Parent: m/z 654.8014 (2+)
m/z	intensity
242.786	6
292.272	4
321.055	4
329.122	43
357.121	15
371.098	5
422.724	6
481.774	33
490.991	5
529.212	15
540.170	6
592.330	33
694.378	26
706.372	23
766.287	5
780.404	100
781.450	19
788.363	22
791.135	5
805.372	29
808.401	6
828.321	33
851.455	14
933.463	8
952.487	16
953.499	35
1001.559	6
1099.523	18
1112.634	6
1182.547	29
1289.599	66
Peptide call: Y[Phospho]ITASTFAQAR
Probability: 0.90
Next best: n/a
Mods: phosphorylation on Y1 | Elemental formula: C55H86N15O20P | Calculated mass: 1307.5911 Da | Error: -2.2 ppm | Explained intensity: 35% | Backbone bonds with an ion: 3 of 10 | From protein: Ribonucleases P/MRP protein subunit POP1 (POP1, Q99575) | Location: 101-111 | Organism: Homo sapiens
Identified fragments:
| m/z | ion |
|---|---|
| 592.330 | y5 |
| 780.404 | y7 |
| 952.487 | y9 |
| 357.121 | b2 |
| 529.212 | b4 |
| 329.122 | a2 |

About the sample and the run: Sample origin: Homo sapiens. Recorded for this sample: strain: HEK293T; material: cell lysate; extract: TiO2 phosphopeptide enrichment. Proteins were digested with trypsin.